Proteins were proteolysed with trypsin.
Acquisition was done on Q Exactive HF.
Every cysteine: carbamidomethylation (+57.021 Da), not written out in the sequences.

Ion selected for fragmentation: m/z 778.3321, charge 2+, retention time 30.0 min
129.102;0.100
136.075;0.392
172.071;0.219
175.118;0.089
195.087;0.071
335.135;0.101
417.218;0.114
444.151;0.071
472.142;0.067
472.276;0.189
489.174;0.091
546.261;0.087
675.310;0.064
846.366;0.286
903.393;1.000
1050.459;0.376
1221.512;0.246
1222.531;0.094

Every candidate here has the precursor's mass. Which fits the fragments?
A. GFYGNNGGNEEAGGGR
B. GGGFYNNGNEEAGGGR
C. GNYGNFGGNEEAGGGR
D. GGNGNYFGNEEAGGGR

Choice C (GNYGNFGGNEEAGGGR). Counting the matched b and y ions gives 6 for A, 6 for B, 10 for C and 5 for D.

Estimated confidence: secure, 99%
Annotation:
m/z 175.12: y1
m/z 417.22: y5
m/z 546.26: y6
m/z 675.31: y7
m/z 846.37: y9
m/z 903.39: y10
m/z 1050.46: y11
m/z 1221.51: y13
m/z 172.07: b2
m/z 335.14: b3
m/z 489.17: b5-NH3
m/z 136.08: Y immonium